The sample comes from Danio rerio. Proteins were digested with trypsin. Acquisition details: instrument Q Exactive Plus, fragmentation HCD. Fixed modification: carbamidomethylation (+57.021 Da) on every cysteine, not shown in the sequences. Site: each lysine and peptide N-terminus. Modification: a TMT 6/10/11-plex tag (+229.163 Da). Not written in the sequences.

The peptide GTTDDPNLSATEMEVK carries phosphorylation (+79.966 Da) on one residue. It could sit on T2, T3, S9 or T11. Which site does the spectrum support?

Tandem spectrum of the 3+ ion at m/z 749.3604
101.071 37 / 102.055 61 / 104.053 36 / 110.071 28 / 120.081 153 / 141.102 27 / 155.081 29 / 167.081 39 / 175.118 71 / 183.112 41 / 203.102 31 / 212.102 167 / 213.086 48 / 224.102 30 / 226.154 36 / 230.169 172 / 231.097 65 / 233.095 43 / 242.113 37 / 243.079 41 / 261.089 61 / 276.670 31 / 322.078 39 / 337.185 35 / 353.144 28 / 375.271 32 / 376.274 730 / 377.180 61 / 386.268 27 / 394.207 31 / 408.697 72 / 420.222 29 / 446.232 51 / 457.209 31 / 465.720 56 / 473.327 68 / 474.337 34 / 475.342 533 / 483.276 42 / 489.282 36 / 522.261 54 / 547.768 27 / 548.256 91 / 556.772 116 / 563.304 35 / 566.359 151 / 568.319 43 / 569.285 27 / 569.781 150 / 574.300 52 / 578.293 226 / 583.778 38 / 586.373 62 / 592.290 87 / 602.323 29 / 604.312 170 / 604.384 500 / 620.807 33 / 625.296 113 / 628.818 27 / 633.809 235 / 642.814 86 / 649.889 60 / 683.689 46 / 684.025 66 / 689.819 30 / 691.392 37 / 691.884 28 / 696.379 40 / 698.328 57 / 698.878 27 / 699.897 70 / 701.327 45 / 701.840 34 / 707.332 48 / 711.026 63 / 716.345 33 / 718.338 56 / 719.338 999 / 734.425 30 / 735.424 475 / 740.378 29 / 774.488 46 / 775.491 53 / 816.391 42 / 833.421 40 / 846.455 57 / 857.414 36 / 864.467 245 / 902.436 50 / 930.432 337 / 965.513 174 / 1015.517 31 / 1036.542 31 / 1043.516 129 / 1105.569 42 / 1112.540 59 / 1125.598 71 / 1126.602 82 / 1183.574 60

site: S9 | peptide: GTTDDPNLS[+79.9663]ATEMEVK. What is seen for y6 at 965.513 and y7 at 1036.542 fits S9 and does not fit T11. Agreement with b4 at 604.312, b5 at 719.338 and b7 at 930.432 is found for S9 but not for T3. Putting the modification on S9 matches b4 at 604.312, b5 at 719.338 and b7 at 930.432; putting it on T2 does not.

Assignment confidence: firm
Ion assignments: 376.274 [y1]; 475.342 [y2]; 604.384 [y3]; 735.424 [y4]; 864.467 [y5]; 965.513 [y6]; 1036.542 [y7]; 489.282 [b3]; 604.312 [b4]; 719.338 [b5]; 816.391 [b6]; 930.432 [b7]; 1043.516 [b8]; 586.373 [y3-H2O]; 846.455 [y5-H2O]; 1105.569 [y8-H3PO4]; 707.332 [y10-NH3++]; 701.327 [b5-H2O]; 1112.540 [b9-H3PO4]; 1183.574 [b10-H3PO4]; 902.436 [a7]; 1015.517 [a8]; 203.102 [int TT]; 212.102 [int PN]; 213.086 [int DP]; 231.097 [int TE]; 233.095 [int EM-CO]; 243.079 [int EM-H2O]; 261.089 [int EM]; 102.055 [imm(E)]; 104.053 [imm(M)]; 230.169 [intact tag]